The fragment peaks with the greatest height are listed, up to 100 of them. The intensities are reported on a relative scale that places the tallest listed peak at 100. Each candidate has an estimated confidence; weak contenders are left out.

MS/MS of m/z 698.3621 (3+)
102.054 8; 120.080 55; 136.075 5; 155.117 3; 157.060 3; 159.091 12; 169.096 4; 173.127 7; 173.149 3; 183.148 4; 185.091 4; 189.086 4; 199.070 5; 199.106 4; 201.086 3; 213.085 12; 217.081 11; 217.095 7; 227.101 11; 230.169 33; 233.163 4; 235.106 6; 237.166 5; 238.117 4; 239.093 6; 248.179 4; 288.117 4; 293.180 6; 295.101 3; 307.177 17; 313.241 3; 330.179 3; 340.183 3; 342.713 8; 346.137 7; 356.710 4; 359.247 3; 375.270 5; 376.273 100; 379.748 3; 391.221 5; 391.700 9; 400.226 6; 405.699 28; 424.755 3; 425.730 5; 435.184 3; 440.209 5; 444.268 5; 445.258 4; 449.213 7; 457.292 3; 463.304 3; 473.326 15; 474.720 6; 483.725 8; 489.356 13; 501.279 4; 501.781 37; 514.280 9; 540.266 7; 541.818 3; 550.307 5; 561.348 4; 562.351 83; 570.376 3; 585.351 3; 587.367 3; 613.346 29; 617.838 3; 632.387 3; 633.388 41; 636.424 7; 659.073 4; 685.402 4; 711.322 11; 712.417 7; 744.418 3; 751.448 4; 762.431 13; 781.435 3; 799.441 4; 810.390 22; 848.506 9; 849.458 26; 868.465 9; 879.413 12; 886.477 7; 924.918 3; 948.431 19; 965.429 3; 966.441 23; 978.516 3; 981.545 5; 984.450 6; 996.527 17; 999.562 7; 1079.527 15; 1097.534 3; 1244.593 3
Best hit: (+229.16)-SQS(+79.97)VVSSIFSEAWK(+229.16) (confidence 0.95)
Modified residues: a TMT 6/10/11-plex tag on the N-terminus, phosphorylation on S3 and a TMT 6/10/11-plex tag on K14
Formula: C86[13C]8H148N19[15N]2O30P
Precursor error: -0.1 ppm
Bonds covered: 10 of 13
Residues whose order the peaks leave open: S1-Q2, S3-V4
Fragment matches: 102.05 = immonium E, 120.08 = immonium F, 159.09 = immonium W, 189.09 = int(SE-28), 199.07 = int(SE-18), 201.09 = int(EA), 217.08 = int(SE), 217.10 = int(FS-18), 230.17 = tag ion, 235.11 = int(FS), 288.12 = int(SEA), 359.25 = y1-17, 376.27 = y1, 435.18 = int(FSEA), 445.26 = b2, 514.28 = b3-98, 562.35 = y2, 613.35 = b4-98, 633.39 = y3, 711.32 = b4, 712.42 = b5-98, 744.42 = y4-18, 762.43 = y4, 799.44 = b6-98, 810.39 = b5, 849.46 = y5, 879.41 = b6-18, 886.48 = b7-98, 966.44 = b7-18, 978.52 = y6-18, 984.45 = b7, 996.53 = y6, 999.56 = b8-98, 1079.53 = b8-18, 1097.53 = b8, 1244.59 = b9

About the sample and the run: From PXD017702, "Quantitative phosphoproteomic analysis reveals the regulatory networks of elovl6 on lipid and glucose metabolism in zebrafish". organism=Danio rerio. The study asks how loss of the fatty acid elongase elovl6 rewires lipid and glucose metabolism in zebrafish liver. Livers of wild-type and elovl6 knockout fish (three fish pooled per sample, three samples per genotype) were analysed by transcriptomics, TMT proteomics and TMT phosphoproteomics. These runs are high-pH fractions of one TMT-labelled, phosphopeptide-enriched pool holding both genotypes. Sample details: material: liver; extract: IMAC phosphopeptide enrichment; tmt mix: wild type and elovl6 knockout livers. Protease for the digest: trypsin. Acquisition details: instrument Q Exactive Plus, fragmentation HCD.